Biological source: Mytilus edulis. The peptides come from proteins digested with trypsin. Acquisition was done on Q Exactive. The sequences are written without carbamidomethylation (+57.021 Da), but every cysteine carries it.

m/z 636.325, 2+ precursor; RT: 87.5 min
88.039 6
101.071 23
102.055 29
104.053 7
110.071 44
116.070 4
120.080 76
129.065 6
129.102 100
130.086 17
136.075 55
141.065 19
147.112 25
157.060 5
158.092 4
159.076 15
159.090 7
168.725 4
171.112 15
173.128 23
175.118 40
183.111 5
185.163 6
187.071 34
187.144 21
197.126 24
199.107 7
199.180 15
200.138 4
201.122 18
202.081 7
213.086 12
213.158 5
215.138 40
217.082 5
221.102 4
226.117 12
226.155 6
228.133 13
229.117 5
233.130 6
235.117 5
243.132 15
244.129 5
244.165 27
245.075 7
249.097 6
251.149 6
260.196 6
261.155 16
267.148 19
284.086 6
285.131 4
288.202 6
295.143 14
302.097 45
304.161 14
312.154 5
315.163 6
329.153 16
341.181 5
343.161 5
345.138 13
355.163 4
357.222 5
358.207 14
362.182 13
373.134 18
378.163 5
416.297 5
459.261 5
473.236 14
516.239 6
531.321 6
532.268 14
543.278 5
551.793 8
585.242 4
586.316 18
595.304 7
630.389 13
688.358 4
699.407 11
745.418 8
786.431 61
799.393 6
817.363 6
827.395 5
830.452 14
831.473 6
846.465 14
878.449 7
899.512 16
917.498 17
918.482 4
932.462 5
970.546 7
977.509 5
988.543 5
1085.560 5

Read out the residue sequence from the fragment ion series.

Converting the precursor at m/z 636.325 (2+) to neutral mass gives 1270.635 Da.

For the y series, read from the C-terminus and start from water plus a proton (19.018):
y1 147.112: +128.094 = K
y2 244.165: +97.053 = P
y3 358.207: +114.042 = N
y4 473.236: +115.029 = D
y5 586.316: +113.080 = L/I
y6 699.407: +113.091 = L/I
y7 786.431: +87.024 = S
y8 899.512: +113.081 = L/I
y9 970.546: +71.034 = A
The last y ion falls 301.10 short of MH+, which corresponds to a gap consistent with D + W

In the b series, reading runs from the N-terminus and begins at a proton (1.007):
b? 187.071: +186.064 = a gap consistent with W, or A + D, or E + G
b? 302.097: +115.026 = D
b? 373.134: +71.037 = A

These singly charged ions give only part of the sequence: {186.064}DALSLLDNPK. Any L could be I.

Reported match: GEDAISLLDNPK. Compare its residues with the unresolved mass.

GE accounts for the 186.064 gap (calc. 186.064).
Whole peptide: calculated 1270.640 Da, measured 1270.635.

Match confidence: 99%
Identified fragments:
- imm(D), 88.039
- imm(E), 102.055
- y1-H2O, 129.102
- y1-NH3, 130.086
- y1, 147.112
- a2, 159.076
- b2, 187.071
- y2-H2O, 226.155
- y2, 244.165
- b3-H2O, 284.086
- b3, 302.097
- y3-NH3, 341.181
- internal LDN, 343.161
- a4, 345.138
- y3, 358.207
- b4, 373.134
- y4, 473.236
- y5, 586.316
- y6, 699.407
- y7, 786.431
- y8, 899.512
- y9, 970.546